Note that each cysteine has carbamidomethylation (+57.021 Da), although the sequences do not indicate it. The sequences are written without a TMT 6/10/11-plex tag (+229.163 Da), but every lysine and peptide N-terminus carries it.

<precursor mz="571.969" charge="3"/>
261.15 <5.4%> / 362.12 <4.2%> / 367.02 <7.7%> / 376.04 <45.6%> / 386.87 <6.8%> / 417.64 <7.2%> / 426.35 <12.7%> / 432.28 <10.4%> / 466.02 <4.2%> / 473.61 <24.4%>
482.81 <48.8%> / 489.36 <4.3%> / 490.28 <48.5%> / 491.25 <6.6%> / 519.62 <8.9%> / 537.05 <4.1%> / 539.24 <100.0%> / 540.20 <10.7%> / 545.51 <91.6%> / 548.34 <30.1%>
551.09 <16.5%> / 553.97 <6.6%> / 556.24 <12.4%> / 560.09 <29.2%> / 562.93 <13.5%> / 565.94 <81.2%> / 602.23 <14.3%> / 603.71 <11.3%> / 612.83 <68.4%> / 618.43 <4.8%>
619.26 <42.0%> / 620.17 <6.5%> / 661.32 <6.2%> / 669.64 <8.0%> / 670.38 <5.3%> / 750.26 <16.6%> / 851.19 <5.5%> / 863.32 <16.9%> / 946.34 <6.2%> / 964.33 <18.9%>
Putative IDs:
- VSSSCLTMENK: near certain
Modified residues: only the fixed ones
Elemental formula: C65[13C]8H126N16[15N]2O24S2
Source protein: Microtubule-actin cross-linking factor 1, isoforms 1/2/3/4 (Macf1, Q9QXZ0)
Organism: Mus musculus
Stretches of unproven order: V1-S4, C5-L6, T7-M8
Identified fragments:
490.28,y2
619.26,y3
851.19,y5
426.35,y5++
562.93,y7++
863.32,b6
432.28,b6++
548.34,b8++
612.83,b9++
669.64,b10++
602.23,y3-NH3
539.24,b8-H2O++
603.71,b9-H2O++
376.04,y1 or b5++
473.61,b7-H2O++ or y6-H2O++
482.81,y6++ or b7++
750.26,y4 or b5
964.33,b7 or y6
565.94,parent-H2O+++
491.25,y2 M+1
620.17,y3 M+1

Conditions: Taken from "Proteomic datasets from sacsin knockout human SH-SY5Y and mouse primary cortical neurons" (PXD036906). Sample organism: Mus musculus. Proteolysis was carried out with trypsin. Ion dissociation was performed by CID. Fragment m/z values are accurate only to about 0.5.